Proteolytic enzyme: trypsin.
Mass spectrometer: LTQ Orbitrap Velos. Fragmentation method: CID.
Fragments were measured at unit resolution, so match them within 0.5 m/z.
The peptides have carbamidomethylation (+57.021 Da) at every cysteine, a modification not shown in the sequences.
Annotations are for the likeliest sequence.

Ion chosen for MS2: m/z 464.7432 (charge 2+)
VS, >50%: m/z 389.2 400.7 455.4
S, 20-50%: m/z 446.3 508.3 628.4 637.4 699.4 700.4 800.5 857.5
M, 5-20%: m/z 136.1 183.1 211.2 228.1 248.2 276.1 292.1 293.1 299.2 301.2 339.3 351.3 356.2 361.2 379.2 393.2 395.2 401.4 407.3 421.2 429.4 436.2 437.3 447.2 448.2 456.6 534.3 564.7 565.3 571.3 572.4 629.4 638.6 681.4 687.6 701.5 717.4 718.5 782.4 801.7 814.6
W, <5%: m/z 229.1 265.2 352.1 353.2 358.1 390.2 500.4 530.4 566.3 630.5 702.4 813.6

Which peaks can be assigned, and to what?
immonium Y at 136.1; y2+ at 248.2; b3+ at 292.1; a4+ at 393.2; y3+ at 395.2; y6++ at 400.7; b4+ at 421.2; y7++ at 429.4; prec-H2O++ at 455.4; y4+ at 508.3; b5+ at 534.3; y5+ at 637.4; b6+ at 681.4; b7+ at 782.4; y6+ at 800.5; y7+ at 857.5

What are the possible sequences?
AGYELFTK (secure)

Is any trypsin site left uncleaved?
None present.

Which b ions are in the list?
b3, b4, b5, b6 and b7.

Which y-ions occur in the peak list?
y2, y3, y4, y5, y6 and y7.